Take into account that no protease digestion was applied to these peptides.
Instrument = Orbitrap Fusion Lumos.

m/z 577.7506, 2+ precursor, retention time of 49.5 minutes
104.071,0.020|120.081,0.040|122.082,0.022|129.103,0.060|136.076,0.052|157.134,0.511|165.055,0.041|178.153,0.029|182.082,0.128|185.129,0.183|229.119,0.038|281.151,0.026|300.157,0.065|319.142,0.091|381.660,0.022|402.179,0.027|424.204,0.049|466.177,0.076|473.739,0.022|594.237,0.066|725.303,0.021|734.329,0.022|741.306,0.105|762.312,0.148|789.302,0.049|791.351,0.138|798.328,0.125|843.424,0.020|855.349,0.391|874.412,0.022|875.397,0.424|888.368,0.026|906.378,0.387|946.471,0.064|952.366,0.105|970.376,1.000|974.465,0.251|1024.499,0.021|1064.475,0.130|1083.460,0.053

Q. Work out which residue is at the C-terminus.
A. Tyrosine, Y.

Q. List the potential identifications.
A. ALDGGFQM(+15.99)HY, near certain

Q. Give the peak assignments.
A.
182.082,y1
319.142,y2
466.177,y3
594.237,y4
741.306,y5
798.328,y6
855.349,y7
970.376,y8
1083.460,y9
185.129,b2
300.157,b3
402.179,y3-CH4SO
734.329,y6-CH4SO
791.351,y7-CH4SO
906.378,y8-CH4SO
952.366,y8-H2O
157.134,a2
229.119,int. LD
120.081,imm. F
136.076,imm. Y